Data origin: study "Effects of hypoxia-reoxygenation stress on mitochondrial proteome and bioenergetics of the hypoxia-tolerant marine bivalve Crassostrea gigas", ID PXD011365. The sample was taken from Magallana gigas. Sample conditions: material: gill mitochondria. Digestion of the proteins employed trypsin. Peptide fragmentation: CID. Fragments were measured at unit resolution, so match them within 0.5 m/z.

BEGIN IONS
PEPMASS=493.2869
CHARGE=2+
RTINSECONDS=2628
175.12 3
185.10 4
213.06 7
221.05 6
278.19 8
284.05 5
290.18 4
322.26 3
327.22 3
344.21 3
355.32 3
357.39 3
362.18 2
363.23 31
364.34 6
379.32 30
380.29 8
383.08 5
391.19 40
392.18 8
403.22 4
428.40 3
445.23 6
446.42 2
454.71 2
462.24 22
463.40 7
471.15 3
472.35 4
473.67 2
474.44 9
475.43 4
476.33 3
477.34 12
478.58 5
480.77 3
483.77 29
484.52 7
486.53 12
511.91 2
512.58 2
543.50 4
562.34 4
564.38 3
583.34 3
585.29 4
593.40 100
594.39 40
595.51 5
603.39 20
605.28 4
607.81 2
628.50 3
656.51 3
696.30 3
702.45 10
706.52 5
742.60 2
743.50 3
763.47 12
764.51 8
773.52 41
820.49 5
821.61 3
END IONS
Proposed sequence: VLAVEALDR 0.99
Chemical formula: C43H76N12O14; Monoisotopic mass: 984.5604 Da; Error: -1.2 ppm; Explained intensity: 16%; Observed mass: 984.559 Da; Order not fixed by the main ion series: V1-L2
Ions assigned: y1 175.12 | y2 290.18 | a4 355.32 | y3 403.22 | y4 474.44 | b6 583.34 | y5 603.39 | y6 702.45 | y7 773.52